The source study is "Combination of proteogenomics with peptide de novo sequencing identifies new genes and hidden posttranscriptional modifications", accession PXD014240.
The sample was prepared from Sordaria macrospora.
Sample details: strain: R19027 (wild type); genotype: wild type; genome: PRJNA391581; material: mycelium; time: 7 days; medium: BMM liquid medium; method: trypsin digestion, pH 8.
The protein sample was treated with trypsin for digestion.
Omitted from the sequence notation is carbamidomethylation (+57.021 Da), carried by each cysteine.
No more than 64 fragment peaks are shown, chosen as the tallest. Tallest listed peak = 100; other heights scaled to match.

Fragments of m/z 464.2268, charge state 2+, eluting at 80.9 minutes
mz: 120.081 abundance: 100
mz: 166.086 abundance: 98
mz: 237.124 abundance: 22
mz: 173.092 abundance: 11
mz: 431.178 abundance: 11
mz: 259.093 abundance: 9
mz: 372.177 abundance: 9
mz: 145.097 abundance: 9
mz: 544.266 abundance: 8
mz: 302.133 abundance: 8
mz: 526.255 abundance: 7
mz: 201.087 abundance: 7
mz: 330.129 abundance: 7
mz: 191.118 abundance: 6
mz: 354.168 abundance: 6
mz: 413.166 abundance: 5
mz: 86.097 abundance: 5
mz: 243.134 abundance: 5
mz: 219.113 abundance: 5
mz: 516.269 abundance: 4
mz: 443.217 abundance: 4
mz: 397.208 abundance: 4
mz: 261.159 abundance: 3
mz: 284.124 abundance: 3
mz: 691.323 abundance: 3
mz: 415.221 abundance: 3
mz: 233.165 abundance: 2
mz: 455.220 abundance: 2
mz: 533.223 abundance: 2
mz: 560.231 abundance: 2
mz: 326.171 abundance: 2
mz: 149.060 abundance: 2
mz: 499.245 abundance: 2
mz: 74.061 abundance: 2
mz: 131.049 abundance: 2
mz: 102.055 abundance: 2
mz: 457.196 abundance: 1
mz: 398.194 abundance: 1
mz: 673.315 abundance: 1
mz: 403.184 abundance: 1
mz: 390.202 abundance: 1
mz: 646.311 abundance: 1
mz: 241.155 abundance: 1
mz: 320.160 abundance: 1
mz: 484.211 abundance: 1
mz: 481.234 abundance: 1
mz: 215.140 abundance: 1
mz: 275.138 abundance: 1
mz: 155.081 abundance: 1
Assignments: 74.06: a1 | 86.10: imm L/I | 102.06: imm E | 120.08: imm F | 145.10: a2 | 155.08: b2-H2O | 166.09: y1 | 173.09: b2 | 201.09: internal-AE | 215.14: internal-EL-CO | 219.11: y2-H2O | 233.17: internal-LF-CO | 237.12: y2 | 243.13: internal-EL | 259.09: internal-EE | 261.16: internal-LF | 284.12: b3-H2O | 302.13: b3 | 330.13: internal-AEE | 354.17: internal-EEL-H2O | 372.18: internal-EEL | 390.20: internal-ELF | 403.18: a4 | 413.17: b4-H2O | 431.18: b4 | 443.22: internal-AEEL | 455.22: precursor-H2O++ | 516.27: a5 | 526.26: b5-H2O | 544.27: b5 | 673.32: b6-H2O | 691.32: b6
Suggested sequence: TAEELFAF
P(correct): 99%
Competing matches: none close
Explained intensity: 91%
Backbone bonds with an ion: 6 of 7
Protein: glucokinase (SMACR_01265, A0A8S8ZXR2)
Cleavage: one end was not made by the enzyme
Residues whose order the peaks leave open: T1-A2